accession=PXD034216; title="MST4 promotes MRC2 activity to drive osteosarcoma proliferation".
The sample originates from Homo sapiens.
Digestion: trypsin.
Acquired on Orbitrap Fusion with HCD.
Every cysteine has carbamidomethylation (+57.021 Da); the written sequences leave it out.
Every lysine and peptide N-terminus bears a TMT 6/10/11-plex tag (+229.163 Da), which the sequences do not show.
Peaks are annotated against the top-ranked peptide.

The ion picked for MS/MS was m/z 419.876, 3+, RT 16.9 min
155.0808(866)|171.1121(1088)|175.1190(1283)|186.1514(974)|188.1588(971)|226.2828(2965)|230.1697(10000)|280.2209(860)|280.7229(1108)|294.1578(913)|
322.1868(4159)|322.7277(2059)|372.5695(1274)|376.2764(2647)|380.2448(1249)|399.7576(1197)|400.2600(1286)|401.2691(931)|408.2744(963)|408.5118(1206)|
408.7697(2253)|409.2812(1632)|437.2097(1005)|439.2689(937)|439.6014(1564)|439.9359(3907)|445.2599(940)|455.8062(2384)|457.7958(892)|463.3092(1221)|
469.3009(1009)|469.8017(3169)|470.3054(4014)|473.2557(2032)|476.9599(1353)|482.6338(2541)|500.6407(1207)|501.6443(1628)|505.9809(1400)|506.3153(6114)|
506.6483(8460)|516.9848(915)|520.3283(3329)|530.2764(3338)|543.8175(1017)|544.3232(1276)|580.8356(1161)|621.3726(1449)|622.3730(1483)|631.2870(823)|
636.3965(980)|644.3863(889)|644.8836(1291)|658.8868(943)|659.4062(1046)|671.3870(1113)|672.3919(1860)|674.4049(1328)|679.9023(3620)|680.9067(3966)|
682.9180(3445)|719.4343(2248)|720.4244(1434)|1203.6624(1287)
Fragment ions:
175.1190	y1 +R
322.1868	y2 +F
437.2097	y3 +D
631.2870	y5 +GH
473.2557	b3 +GGE
530.2764	b4 +G
445.2599	a3
230.1697	cleaved tag
Rank 1: GGEGPGHDFR
Est. probability: 0.90
Modified residues: only the fixed ones
Bonds covered: 6 of 9
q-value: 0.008
From protein: RNA-binding protein 6 (RBM6, P78332)
Protein's organism: Homo sapiens
Stretches of unproven order: G1-E3, G6-H7